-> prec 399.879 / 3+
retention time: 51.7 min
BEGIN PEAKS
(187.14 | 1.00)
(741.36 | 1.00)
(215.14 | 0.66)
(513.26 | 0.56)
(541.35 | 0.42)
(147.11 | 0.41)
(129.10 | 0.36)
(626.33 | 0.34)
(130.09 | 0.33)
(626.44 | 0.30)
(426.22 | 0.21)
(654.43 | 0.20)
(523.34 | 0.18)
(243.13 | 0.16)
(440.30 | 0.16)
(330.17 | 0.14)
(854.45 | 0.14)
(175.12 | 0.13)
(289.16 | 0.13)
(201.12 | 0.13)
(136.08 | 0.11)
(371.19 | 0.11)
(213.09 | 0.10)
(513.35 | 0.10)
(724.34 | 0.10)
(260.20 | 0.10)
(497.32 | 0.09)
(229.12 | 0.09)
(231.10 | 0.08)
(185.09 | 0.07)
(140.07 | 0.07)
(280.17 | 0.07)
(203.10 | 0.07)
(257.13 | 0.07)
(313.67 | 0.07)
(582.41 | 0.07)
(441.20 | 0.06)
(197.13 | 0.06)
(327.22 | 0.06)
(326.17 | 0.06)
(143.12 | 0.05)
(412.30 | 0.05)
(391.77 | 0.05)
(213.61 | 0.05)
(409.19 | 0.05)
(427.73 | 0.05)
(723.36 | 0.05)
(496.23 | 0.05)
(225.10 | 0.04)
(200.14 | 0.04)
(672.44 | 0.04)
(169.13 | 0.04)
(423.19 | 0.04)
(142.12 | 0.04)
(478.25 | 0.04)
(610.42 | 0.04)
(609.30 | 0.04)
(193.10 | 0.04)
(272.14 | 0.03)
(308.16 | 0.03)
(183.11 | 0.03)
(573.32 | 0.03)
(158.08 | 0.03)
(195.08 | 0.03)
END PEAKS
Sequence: LETIDLSHNR (confident)
Mods: none
Molecular formula: C50H84N16O18
Monoisotopic mass: 1196.6149 Da
Protein: Uncharacterized protein (A0A8R1WG48)
Species: Bombyx mori
Measured neutral mass: 1196.615 Da
What each peak is: 741.36 -> y6 | 215.14 -> a2 | 513.26 -> y4 | 626.33 -> y5 | 426.22 -> y3 | 243.13 -> b2 | 330.17 -> int. TID | 854.45 -> y7 | 175.12 -> y1 | 289.16 -> y2 | 201.12 -> int. LS | 371.19 -> y6^2+ | 213.09 -> int. ET-H2O | 724.34 -> y6-NH3 | 229.12 -> int. ID | 231.10 -> int. ET | 203.10 -> int. ET-CO | 257.13 -> y4^2+ | 313.67 -> y5^2+ | 326.17 -> b3-H2O | 213.61 -> y3^2+ | 409.19 -> y3-NH3 | 427.73 -> y7^2+ | 723.36 -> y6-H2O | 496.23 -> y4-NH3 | 225.10 -> int. SH | 478.25 -> y8^2+ | 609.30 -> y5-NH3 | 272.14 -> y2-NH3 | 183.11 -> int. LS-H2O

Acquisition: This one is from Bombyx mori. Proteins were cut into peptides with trypsin. Measured on Orbitrap Exploris 480 (HCD).